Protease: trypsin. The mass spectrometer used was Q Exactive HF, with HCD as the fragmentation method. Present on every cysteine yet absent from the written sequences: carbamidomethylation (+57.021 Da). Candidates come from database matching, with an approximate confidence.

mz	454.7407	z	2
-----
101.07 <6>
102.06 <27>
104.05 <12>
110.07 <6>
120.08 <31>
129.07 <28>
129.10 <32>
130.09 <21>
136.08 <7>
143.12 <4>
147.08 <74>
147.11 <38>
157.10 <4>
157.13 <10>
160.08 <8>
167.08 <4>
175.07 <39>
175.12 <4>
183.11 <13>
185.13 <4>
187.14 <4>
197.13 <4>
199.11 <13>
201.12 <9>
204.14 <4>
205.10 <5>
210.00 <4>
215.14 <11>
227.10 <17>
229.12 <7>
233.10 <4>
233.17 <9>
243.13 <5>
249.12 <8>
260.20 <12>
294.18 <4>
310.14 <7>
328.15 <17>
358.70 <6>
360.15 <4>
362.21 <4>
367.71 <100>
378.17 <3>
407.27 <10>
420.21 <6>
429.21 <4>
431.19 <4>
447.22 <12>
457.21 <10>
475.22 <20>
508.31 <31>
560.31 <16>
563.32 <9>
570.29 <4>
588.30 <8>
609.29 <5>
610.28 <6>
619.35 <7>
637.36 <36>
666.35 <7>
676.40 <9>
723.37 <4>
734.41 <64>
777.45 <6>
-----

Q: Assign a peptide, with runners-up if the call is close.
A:
#1 SSPETFLK, probability 99%

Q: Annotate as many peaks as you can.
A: 147.11 y1 +K, 260.20 y2 +L, 407.27 y3 +F, 508.31 y4 +T, 637.36 y5 +E, 734.41 y6 +P, 367.71 y6++, 175.07 b2 +SS, 129.10 y1-H2O, 130.09 y1-NH3, 619.35 y5-H2O, 358.70 y6-H2O++, 147.08 a2, 199.11 PE-CO internal, 227.10 PE internal, 249.12 TF internal, 310.14 PET-H2O internal, 328.15 PET internal, 360.15 ETF-H2O internal, 362.21 TFL internal, 378.17 ETF internal, 475.22 PETF internal, 588.30 PETFL internal, 102.06 imm. E, 120.08 imm. F

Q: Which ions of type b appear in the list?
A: b2.

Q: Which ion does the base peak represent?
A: m/z 367.71, ion y6++, the last 6 residues (PETFLK), charge 2+.

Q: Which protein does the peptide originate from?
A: Ubiquitin carboxyl-terminal hydrolase (LOC116287341, A0A6P8H347, Actinia tenebrosa), residues 196 to 203.

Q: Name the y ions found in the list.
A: y1, y2, y3, y4, y5 and y6.